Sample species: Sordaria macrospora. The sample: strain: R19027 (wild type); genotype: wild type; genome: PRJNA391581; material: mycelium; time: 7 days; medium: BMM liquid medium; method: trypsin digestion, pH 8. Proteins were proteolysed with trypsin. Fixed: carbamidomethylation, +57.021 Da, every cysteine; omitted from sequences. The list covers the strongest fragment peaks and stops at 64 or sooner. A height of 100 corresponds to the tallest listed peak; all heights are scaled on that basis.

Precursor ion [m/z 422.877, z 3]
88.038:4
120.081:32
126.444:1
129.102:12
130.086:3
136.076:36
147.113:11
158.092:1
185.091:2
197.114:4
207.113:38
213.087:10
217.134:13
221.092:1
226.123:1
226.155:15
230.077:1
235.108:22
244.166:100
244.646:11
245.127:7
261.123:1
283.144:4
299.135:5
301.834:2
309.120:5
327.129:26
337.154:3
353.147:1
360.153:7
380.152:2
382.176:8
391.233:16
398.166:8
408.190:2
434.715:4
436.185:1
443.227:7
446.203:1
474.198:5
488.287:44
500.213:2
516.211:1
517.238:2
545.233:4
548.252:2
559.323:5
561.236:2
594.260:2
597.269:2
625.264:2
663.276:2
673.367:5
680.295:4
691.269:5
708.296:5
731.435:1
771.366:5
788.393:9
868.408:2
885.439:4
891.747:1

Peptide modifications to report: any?
No, there is none to report.

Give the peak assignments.
y(1) = 147.113; y(2) = 244.166; y(3) = 391.233; y(4) = 488.287; y(4) 2+ = 244.646; y(5) = 559.323; y(6) = 673.367; y(7) = 788.393; y(8) = 885.439; y(8) 2+ = 443.227; b(2) = 235.108; b(3) = 382.176; b(5) = 594.260; b(6) = 708.296; y(1)-H2O = 129.102; y(1)-NH3 = 130.086; y(2)-H2O = 226.155; y(7)-NH3 = 771.366; y(8)-NH3 2+ = 434.715; b(6)-NH3 = 691.269; a(2) = 207.113; int(PD-CO) = 185.091; int(PD) = 213.087; int(FP-CO) = 217.134; int(DN) = 230.077; int(FP) = 245.127; int(PDN) = 327.129; int(FPD) = 360.153; int(PDNA) = 398.166; int(YFP) = 408.190; int(FPDN) = 474.198; D immonium = 88.038; F immonium = 120.081; Y immonium = 136.076

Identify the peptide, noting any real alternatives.
AYFPDNAPFPK - 0.99

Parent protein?
laccase (SMACR_06098, A0A8S8ZT16), residues 590 to 600.

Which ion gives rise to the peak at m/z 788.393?
The peak at m/z 788.393 belongs to y(7), i.e. the last 7 residues (DNAPFPK), charge 1+.

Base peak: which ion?
For m/z 244.166, the assignment is y(2): the last 2 residues (PK), charge 1+.